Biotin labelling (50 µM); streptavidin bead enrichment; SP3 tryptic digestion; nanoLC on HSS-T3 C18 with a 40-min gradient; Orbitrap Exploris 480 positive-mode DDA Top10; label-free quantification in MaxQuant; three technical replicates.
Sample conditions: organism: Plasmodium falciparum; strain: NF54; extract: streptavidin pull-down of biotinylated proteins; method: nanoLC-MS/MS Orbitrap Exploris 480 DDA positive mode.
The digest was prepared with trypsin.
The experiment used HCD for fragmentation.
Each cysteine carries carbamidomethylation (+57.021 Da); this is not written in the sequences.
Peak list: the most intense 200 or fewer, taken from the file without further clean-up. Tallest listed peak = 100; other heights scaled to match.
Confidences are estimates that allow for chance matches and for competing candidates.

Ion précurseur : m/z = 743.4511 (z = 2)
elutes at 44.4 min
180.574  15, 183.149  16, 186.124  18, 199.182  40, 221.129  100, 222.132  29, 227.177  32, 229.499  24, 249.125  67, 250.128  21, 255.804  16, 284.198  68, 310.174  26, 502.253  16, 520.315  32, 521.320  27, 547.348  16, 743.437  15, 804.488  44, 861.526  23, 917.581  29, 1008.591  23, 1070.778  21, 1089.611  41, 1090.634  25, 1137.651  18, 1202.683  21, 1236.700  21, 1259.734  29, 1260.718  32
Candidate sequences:
* LLGLGDISGLVSTIK (fairly high, 90%)
Mods: none
Molecular formula: C67H120N16O21
Theoretical neutral mass: 1484.8814 Da
Precursor mass error: +4.2 ppm
Explained intensity: 35%
Cleavages seen: 6 of 14
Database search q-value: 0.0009
Ions assigned:
547.348  y5
804.488  y8
917.581  y9
1089.611  y11
1202.683  y12
1259.734  y13
227.177  b2
284.198  b3
199.182  a2